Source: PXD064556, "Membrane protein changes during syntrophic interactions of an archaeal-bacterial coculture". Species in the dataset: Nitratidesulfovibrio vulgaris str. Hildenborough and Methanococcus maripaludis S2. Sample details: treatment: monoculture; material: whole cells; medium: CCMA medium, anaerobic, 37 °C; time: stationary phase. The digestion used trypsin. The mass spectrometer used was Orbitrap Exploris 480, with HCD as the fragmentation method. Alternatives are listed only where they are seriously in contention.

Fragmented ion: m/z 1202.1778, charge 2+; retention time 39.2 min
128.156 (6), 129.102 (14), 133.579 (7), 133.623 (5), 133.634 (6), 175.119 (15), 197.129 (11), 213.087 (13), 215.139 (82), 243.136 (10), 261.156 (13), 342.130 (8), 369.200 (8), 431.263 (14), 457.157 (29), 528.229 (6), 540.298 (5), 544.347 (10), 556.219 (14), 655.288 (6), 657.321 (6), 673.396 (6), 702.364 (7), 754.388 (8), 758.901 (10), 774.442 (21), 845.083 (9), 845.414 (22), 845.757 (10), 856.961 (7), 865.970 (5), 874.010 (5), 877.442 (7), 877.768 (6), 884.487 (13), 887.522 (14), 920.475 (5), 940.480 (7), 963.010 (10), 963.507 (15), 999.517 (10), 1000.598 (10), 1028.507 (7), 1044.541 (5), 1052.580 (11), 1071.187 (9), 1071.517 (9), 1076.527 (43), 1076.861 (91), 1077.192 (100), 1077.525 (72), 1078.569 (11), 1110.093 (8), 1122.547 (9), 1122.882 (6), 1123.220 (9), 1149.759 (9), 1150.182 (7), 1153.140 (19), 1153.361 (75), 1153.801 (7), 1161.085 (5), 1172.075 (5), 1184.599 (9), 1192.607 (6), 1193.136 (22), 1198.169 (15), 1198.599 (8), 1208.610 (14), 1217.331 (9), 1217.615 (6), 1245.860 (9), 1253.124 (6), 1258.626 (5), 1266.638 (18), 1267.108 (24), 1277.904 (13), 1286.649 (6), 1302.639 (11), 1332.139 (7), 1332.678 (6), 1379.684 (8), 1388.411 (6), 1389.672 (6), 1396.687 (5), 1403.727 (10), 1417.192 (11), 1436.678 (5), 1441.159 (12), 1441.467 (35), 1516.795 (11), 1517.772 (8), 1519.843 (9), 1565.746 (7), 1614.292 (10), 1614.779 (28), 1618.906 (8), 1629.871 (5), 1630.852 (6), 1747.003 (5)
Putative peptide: IADNSGVKVDQYIIITELGINK 0.90
Modifications: none
Matched intensity: 18%
Cleavages seen: 13 of 21
Source protein: Uncharacterized protein (MMP0489, Q6LZY4)
Taxon: Methanococcus maripaludis
Precursor neutral mass: 2402.341 Da
Order not fixed by the main ion series: I1-A2, N4-V7, Q11-I13, G19-I20, N21-K22
Fragment matches: parent-H2O++ = 1193.136, y7 = 774.442, y1-H2O = 129.102, y8 = 887.522, y4 = 431.263, b9 = 884.487, y2 = 261.156, b14 = 1516.795, y19++ = 1052.580, y5 = 544.347, b10 = 999.517, b14++ = 758.901, b13 = 1403.727, y9 = 1000.598, y13 = 1519.843, y14 = 1618.906, y20++ = 1110.093, b13++ = 702.364, b16-H2O++ = 856.961, y6 = 673.396, b7 = 657.321, y15++ = 874.010, b16++ = 865.970, b15 = 1629.871, y15 = 1747.003